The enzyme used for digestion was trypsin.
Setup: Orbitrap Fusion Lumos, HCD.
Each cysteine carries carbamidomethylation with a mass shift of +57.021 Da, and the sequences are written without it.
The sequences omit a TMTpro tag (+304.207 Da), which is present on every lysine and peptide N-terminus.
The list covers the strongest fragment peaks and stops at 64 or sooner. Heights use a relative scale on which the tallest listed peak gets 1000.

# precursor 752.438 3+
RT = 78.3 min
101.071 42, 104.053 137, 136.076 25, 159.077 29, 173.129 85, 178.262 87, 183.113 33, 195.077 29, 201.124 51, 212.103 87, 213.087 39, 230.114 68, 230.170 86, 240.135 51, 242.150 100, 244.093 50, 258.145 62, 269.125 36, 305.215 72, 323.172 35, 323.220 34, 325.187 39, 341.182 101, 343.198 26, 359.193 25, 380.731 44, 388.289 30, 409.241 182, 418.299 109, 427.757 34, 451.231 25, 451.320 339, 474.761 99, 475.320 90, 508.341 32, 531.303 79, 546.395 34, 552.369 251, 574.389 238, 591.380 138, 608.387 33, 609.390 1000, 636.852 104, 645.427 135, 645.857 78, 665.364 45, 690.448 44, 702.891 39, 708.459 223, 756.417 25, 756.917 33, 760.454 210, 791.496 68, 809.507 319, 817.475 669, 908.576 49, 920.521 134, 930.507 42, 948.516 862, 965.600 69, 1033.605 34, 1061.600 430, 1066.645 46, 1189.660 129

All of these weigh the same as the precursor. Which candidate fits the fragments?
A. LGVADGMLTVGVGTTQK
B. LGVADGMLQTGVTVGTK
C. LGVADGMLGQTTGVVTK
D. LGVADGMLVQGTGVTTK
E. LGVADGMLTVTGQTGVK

B, that is, LGVADGMLQTGVTVGTK. Matching the b and y ions to the spectrum gives 9 for A, 17 for B, 11 for C, 11 for D and 10 for E.

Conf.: 99%
Interpreted peaks: {"451.320": "y1 +K", "552.369": "y2 +T", "609.390": "y3 +G", "708.459": "y4 +V", "809.507": "y5 +T", "908.576": "y6 +V", "965.600": "y7 +G", "1066.645": "y8 +T", "418.299": "b1 +L", "475.320": "b2 +G", "574.389": "b3 +V", "645.427": "b4 +A", "760.454": "b5 +D", "817.475": "b6 +G", "948.516": "b7 +M", "1061.600": "b8 +L", "1189.660": "b9 +Q", "591.380": "y3-H2O", "690.448": "y4-H2O", "791.496": "y5-H2O", "930.507": "b7-H2O", "546.395": "a3", "920.521": "a7", "1033.605": "a8", "159.077": "internal-TG", "173.129": "internal-VT-CO", "183.113": "internal-VT-H2O", "201.124": "internal-VT", "212.103": "internal-QT-H2O", "230.114": "internal-QT", "240.135": "internal-TGV-H2O", "242.150": "internal-LQ", "244.093": "internal-ADG", "258.145": "internal-TGV", "325.187": "internal-LQT-H2O", "343.198": "internal-LQT", "359.193": "internal-TGVT", "101.071": "immonium Q", "104.053": "immonium M", "305.215": "whole tag"}